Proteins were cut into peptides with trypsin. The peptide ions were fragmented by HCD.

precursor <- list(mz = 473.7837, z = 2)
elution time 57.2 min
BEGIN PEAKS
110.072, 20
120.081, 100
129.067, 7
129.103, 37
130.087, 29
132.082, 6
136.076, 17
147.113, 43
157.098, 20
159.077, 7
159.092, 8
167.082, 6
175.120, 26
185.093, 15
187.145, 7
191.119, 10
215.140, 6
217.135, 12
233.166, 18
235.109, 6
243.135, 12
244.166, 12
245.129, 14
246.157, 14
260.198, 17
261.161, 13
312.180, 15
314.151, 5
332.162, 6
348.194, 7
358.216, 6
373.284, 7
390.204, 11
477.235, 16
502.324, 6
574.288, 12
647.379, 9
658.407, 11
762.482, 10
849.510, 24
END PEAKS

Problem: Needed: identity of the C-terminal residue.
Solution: Lysine, i.e. K.

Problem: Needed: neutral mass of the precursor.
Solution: First m/z − 1.00728, then × 2: 945.553 Da.

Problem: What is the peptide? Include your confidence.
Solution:
- PSFLEILK (prob. 0.99)

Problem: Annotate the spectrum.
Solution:
120.081	imm(F)
147.113	y1
129.103	y1-H2O
130.087	y1-NH3
849.510	y7
157.098	a2
233.166	FL-CO internal
260.198	y2
477.235	SFLE internal
185.093	b2
261.161	FL internal
243.135	LE internal
574.288	b5
390.204	FLE internal
762.482	y6
348.194	SFL internal
373.284	y3
215.140	LE-CO internal
332.162	b3
235.109	SF internal
167.082	b2-H2O
502.324	y4
314.151	b3-H2O